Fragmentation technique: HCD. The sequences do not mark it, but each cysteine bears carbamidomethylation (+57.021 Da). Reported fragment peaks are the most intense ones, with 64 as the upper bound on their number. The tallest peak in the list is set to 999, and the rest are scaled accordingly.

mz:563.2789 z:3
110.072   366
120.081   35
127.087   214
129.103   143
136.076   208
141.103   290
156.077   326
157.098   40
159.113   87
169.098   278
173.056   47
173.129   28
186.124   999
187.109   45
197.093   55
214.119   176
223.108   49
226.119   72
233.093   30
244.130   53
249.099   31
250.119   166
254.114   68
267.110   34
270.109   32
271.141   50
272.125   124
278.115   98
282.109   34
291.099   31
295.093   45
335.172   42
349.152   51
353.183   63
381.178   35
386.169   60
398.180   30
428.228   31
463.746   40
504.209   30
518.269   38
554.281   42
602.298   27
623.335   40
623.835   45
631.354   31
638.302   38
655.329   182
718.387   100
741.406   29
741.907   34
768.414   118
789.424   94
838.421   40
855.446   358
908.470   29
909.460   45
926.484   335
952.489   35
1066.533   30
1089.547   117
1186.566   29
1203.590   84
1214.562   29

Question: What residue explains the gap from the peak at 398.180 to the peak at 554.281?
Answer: A gap of 156.101 fits arginine (R), residue mass 156.101.

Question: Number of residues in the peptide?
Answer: The peptide is 15 residues long.

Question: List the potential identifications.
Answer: NVDGVNYASITRNQH
Match confidence: very high, 98%

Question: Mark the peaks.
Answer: 186.124 = a2; 110.072 = immonium H; 855.446 = y7; 926.484 = y8; 156.077 = y1; 136.076 = immonium Y; 655.329 = y5; 214.119 = b2; 250.119 = int(NY-28); 129.103 = int(GV-28); 272.125 = int(VDG); 768.414 = y6; 1089.547 = y9; 278.115 = int(NY); 1203.590 = y10; 386.169 = b4; 197.093 = b2-17; 349.152 = int(NYA); 271.141 = int(GVN); 173.056 = int(DG); 909.460 = y8-17; 554.281 = y4; 157.098 = int(GV); 838.421 = y7-17; 463.746 = y8^2; 638.302 = y5-17; 267.110 = y2-17; 428.228 = y7^2; 398.180 = y3; 908.470 = y8-18; 1186.566 = y10-17; 602.298 = y10^2

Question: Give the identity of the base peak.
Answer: The ion a2 accounts for m/z 186.124: the first 2 residues (NV), charge 1+, minus CO.

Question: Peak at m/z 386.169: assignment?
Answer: Identity of m/z 386.169: b4 - the first 4 residues (NVDG), charge 1+.

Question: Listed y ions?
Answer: y1, y3, y4, y5, y6, y7, y8, y9 and y10.